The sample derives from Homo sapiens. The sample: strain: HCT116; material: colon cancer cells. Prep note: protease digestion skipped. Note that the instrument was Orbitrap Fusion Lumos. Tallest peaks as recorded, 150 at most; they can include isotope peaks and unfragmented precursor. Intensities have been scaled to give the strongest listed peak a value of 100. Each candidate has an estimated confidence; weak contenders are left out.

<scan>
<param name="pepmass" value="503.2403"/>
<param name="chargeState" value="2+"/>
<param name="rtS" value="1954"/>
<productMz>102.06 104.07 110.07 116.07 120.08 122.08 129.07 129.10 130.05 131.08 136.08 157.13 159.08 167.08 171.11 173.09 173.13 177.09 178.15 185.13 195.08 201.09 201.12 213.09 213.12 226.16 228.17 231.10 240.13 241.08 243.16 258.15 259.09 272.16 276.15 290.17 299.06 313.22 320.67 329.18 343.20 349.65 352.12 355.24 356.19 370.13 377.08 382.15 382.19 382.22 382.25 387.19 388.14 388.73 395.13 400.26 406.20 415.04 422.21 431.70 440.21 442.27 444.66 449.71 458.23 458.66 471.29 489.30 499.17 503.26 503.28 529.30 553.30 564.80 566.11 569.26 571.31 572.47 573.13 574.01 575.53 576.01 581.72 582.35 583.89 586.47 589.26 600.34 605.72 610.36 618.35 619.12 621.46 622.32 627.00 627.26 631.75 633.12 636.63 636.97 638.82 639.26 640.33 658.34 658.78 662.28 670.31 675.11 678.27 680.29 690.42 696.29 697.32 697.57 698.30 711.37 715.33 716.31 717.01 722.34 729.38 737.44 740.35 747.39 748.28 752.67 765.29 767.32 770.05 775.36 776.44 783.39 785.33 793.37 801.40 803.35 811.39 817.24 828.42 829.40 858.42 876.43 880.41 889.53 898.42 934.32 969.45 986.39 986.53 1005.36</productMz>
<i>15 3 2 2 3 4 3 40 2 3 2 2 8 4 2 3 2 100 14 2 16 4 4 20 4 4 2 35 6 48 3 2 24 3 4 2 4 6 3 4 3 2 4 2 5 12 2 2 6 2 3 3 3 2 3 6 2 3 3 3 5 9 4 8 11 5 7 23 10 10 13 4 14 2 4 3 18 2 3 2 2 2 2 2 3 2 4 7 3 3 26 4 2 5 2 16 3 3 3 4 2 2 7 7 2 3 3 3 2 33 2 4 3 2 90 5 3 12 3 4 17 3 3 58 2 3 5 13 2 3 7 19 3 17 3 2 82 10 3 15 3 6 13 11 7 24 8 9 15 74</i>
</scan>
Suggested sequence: EEEEKALSA (99%)
Calculated monoisotopic mass: 1004.4662 Da
Mass error: -0.2 ppm
Matched intensity: 51%
Cleavages seen: 6 of 8
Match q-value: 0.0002
Measured neutral mass: 1004.466 Da
Residues the ladder does not order: K5-A6, S8-A9
Peaks accounted for:
mz,ion
102.06,a1+
157.13,AL-CO internal
159.08,y2-H2O+
173.13,LS-CO internal
177.09,y2+
185.13,AL internal
201.12,LS internal
231.10,a2+
240.13,EK-H2O internal
241.08,b2-H2O+
258.15,EK internal
259.09,b2+
272.16,y3-H2O+
290.17,y3+
313.22,KAL internal
329.18,EKA internal
343.20,y4-H2O+
349.65,b6-H2O++
370.13,b3-H2O+
387.19,EEK internal
388.14,b3+
400.26,KALS internal
406.20,b7-H2O++
442.27,EKAL internal
449.71,b8-H2O++
458.23,EEKA internal
471.29,y5-H2O+
489.30,y5+
499.17,b4-H2O+
600.34,y6-H2O+
618.35,y6+
627.26,b5-H2O+
698.30,b6-H2O+
716.31,b6+
729.38,y7-H2O+
747.39,y7+
801.40,a7+
811.39,b7-H2O+
829.40,b7+
858.42,y8-H2O+
876.43,y8+
898.42,b8-H2O+